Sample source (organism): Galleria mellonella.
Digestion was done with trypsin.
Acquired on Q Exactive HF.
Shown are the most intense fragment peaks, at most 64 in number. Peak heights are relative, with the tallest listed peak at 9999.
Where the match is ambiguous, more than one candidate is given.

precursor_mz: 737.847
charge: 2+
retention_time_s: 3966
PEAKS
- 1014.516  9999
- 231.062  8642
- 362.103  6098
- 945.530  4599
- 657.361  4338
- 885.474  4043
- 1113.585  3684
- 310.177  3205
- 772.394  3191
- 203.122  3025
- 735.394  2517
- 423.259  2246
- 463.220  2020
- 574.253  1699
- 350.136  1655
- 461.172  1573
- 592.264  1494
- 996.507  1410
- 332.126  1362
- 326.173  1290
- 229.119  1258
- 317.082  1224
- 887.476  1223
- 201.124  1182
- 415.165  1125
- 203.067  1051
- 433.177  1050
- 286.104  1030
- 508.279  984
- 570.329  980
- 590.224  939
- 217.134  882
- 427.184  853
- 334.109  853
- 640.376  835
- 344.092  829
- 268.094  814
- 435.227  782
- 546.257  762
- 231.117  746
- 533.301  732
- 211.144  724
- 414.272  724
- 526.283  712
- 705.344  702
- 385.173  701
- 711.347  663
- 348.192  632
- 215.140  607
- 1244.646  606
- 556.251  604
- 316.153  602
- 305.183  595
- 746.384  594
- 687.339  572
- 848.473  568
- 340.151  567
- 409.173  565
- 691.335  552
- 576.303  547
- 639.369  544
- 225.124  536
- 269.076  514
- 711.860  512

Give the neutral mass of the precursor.
Result 1473.679 Da; calc: (m/z − 1.00728) × 2.

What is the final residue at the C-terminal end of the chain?
Lysine (K).

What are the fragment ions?
internal VE-CO (201.124), a2 (203.067), internal MV-CO (203.122), internal VE (229.119), b2 (231.062), internal MV (231.117), y2 (310.177), internal IDS (316.153), internal DSF-H2O (332.126), a3 (334.109), b3-H2O (344.092), internal SFL (348.192), internal DSF (350.136), b3 (362.103), y3 (423.259), a4 (433.177), b4 (461.172), internal IDSF (463.220), y4 (570.329), y5 (657.361), y6 (772.394), y7 (885.474), y8-H2O (996.507), y8 (1014.516), y9 (1113.585)

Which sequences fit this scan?
N(deam)DMVEIDSFLYK
How sure: good
Runners-up: none found

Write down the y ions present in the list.
y2, y3, y4, y5, y6, y7, y8 and y9.

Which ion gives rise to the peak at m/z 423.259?
The peak at m/z 423.259 comes from y3, that is, the last 3 residues (LYK), charge 1+.